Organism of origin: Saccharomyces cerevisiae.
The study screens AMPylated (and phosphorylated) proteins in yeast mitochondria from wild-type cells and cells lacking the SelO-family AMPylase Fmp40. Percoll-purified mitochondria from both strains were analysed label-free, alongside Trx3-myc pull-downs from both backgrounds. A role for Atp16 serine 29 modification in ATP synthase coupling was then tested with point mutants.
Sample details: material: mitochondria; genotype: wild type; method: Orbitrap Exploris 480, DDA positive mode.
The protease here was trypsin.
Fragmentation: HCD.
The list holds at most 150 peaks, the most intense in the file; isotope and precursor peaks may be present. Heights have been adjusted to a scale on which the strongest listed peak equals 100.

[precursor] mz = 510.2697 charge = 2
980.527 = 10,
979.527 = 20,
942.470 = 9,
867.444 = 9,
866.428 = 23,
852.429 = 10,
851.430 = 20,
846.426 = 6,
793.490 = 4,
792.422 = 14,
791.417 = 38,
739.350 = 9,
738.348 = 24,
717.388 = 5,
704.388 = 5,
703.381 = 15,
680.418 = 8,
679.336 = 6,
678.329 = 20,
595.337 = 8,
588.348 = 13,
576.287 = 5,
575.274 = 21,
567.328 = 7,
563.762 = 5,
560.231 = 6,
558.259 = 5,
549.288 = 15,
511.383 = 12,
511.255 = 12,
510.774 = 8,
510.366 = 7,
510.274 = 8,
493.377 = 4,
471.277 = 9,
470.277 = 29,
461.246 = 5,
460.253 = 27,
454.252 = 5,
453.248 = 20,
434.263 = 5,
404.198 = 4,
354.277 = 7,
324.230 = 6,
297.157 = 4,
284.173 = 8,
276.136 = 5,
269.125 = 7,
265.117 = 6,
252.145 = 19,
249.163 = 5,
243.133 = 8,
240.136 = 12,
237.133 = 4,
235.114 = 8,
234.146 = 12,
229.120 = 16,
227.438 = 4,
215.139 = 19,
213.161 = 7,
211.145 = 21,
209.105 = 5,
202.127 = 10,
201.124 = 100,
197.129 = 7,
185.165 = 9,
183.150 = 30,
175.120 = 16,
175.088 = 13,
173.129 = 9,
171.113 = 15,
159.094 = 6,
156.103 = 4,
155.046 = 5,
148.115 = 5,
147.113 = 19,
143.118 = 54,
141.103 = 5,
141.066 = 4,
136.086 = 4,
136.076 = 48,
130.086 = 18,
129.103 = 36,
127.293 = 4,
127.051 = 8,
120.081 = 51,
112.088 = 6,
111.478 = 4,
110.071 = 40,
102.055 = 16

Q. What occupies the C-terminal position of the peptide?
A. Lysine, i.e. K.

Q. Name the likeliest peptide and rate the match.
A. DILEDSLSK - 0.99

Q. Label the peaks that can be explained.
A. 201.124 [a2] | 791.417 [y7] | 129.103 [y1-H2O] | 678.329 [y6] | 147.113 [y1] | 130.086 [y1-NH3] | 102.055 [E immonium] | 229.120 [b2] | 549.288 [y5] | 792.422 [y7 iso1] | 234.146 [y2] | 202.127 [a2 iso1] | 679.336 [y6 iso1] | 434.263 [y4] | 148.115 [y1 iso1]

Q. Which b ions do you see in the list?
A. b2.

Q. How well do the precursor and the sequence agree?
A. The error is +6.5 ppm relative to the theoretical m/z of 510.2664.

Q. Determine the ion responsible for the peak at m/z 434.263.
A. m/z 434.263 represents y4, namely the last 4 residues (SLSK), charge 1+.